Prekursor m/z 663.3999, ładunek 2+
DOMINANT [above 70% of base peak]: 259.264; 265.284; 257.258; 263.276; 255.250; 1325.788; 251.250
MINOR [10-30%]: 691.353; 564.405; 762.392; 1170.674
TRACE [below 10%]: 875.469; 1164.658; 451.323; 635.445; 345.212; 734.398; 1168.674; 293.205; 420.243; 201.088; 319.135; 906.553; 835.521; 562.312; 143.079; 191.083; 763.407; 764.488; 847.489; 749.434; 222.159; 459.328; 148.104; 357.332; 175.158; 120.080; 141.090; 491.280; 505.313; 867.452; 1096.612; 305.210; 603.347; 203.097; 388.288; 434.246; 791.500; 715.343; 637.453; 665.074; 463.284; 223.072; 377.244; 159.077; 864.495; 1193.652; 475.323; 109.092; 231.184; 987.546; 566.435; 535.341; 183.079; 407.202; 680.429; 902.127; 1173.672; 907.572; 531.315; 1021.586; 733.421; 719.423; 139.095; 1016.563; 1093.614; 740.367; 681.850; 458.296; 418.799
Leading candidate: [+304.2071]-DAAEAIK[+304.2071] - 90%
Formula: C46[13C]14H102N10[15N]4O18
Mass error: +0.4 ppm
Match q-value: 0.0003
Order not fixed by the main ion series: none
Fragment assignments: {"parent": 1325.788, "b_4": 691.353, "y_2": 564.405, "b_5": 762.392, "b_6": 875.469, "y_1": 451.323, "y_3": 635.445, "a_5": 734.398, "b_1": 420.243, "y_6": 906.553, "y_5": 835.521, "b_3": 562.312, "y_4": 764.488, "a_6": 847.489, "b_2": 491.280, "a_2": 463.284}

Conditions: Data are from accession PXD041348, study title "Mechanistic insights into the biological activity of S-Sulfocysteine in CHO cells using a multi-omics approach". Sample organism: Cricetulus griseus. The sample: run type: fraction series; strain: CHO-K1 GS; material: cells; extract: tryptic peptides, high pH reversed-phase fraction; fraction: fraction 2. The proteins were cleaved with trypsin. The mass spectrometer was timsTOF Pro.